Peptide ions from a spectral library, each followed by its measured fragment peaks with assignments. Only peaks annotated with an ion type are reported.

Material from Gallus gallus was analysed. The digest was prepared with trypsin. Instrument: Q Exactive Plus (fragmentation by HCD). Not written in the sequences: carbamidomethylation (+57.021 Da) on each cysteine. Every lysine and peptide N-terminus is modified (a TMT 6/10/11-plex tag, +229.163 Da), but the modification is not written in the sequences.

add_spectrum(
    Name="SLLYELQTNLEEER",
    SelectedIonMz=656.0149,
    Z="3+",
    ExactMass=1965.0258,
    peaks=[(835.473, 100, "b5"), (543.371, 93, "b3"), (136.075, 77, "imm(Y)"), (706.429, 55, "b4"), (890.415, 45, "y7"), (230.170, 38, "tag ion"), (430.286, 37, "b2"), (175.118, 34, "y1"), (102.055, 30, "imm(E)"), (304.160, 29, "y2"), (1018.479, 25, "y8"), (789.373, 25, "y6"), (562.245, 20, "y4"), (807.478, 15, "a5"), (1001.446, 14, "y8-NH3"), (317.200, 14, "b1"), (433.202, 14, "y3"), (101.071, 14, "imm(Q)"), (675.327, 13, "y5"), (948.545, 12, "b6"), (1131.549, 10, "y9"), (515.372, 9, "a3"), (216.097, 8, "int(TN)"), (772.339, 8, "y6-NH3"), (293.112, 8, "int(YE)"), (242.150, 7, "int(LQ)"), (112.087, 7, "imm(R-NH3)"), (544.229, 6, "y4-H2O"), (402.291, 6, "a2")]
)
Assignment confidence: 0.99

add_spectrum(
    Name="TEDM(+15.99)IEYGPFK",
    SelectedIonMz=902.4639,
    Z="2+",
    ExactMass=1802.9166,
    peaks=[(870.465, 100, "prec-CH4SO 2+"), (230.170, 20, "tag ion"), (575.286, 18, "b3"), (376.275, 14, "y1"), (677.417, 13, "y4"), (840.478, 10, "y5"), (900.448, 8, "b6-CH4SO"), (620.396, 8, "y3"), (1165.646, 6, "y8-CH4SO"), (969.523, 6, "y6"), (460.259, 5, "b2"), (1063.513, 5, "b7-CH4SO"), (658.321, 5, "b4-CH4SO"), (331.217, 4, "b1"), (1120.533, 4, "b8-CH4SO"), (893.466, 3, "prec-H2O 2+"), (547.288, 3, "a3"), (1082.605, 3, "y7"), (303.223, 2, "a1"), (722.319, 2, "b4"), (964.448, 2, "b6")]
)
Assignment confidence: 0.99

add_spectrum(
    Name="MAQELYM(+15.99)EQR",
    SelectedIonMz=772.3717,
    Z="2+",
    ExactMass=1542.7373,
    peaks=[(740.378, 100, "prec-CH4SO 2+"), (230.170, 21, "tag ion"), (303.177, 12, "y2"), (802.431, 10, "b5"), (689.347, 9, "b4"), (175.119, 8, "y1"), (937.500, 7, "a6"), (965.492, 7, "b6"), (1119.541, 6, "y9-CH4SO"), (361.209, 6, "b1"), (333.215, 4, "a1"), (1177.573, 4, "b8-CH4SO"), (136.076, 3, "imm(Y)"), (560.307, 3, "b3"), (286.150, 3, "y2-NH3"), (791.399, 3, "y6-CH4SO"), (414.209, 3, "y3-H2O"), (920.445, 2, "y7-CH4SO"), (158.092, 2, "y1-NH3")]
)
Assignment confidence: 0.90